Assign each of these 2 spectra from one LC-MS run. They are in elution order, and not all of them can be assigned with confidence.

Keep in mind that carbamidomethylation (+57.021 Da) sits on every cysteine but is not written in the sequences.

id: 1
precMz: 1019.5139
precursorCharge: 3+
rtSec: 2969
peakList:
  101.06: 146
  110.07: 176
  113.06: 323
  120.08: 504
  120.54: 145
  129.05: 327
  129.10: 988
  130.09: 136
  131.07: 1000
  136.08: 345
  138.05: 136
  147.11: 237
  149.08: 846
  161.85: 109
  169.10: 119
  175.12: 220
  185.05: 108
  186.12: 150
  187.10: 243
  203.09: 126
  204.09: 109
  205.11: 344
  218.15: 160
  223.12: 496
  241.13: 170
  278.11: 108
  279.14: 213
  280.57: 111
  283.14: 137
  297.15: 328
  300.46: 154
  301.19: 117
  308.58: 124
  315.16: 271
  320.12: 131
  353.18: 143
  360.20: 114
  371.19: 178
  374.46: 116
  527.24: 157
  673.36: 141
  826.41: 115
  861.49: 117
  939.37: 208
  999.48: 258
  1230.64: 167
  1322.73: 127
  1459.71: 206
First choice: none found

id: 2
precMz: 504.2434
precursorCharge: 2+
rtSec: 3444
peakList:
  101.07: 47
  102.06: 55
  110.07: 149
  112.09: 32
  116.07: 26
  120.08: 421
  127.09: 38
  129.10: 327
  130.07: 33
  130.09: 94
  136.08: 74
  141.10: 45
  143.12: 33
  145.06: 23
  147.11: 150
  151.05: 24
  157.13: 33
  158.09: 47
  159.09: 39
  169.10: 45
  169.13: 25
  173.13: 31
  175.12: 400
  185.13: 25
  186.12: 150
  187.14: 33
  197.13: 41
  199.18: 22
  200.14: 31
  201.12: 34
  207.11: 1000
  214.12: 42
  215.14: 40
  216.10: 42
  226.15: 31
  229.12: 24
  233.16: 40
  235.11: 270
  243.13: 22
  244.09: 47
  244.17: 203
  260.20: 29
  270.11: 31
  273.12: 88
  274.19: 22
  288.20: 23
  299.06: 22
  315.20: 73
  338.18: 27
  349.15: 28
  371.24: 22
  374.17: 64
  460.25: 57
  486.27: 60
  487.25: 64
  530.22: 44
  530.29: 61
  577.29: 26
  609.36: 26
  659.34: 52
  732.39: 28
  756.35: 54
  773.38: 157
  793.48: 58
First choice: KLDEMTDR
Est. probability: 0.30
What each peak is: 175.12 (y1), 486.27 (b4), 158.09 (y1-NH3), 273.12 (y2-NH3), 374.17 (y3-NH3), 102.06 (imm. E), 112.09 (imm. R-NH3)

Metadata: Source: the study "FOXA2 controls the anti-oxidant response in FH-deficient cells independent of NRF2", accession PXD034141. Biological source: Mus musculus. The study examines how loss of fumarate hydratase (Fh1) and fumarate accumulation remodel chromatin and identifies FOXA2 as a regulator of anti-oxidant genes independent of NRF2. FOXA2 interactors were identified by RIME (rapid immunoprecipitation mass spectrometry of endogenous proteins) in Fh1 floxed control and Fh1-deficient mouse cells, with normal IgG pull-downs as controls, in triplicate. The sample: strain: Fh1-/- clone 1 cell line; material: cells; genotype: Fh1 knockout; time: 48 hours culture; extract: RIME immunoprecipitation, on-bead tryptic digest. The enzyme used for digestion was trypsin. How were the spectra acquired? On Q Exactive HF, using HCD.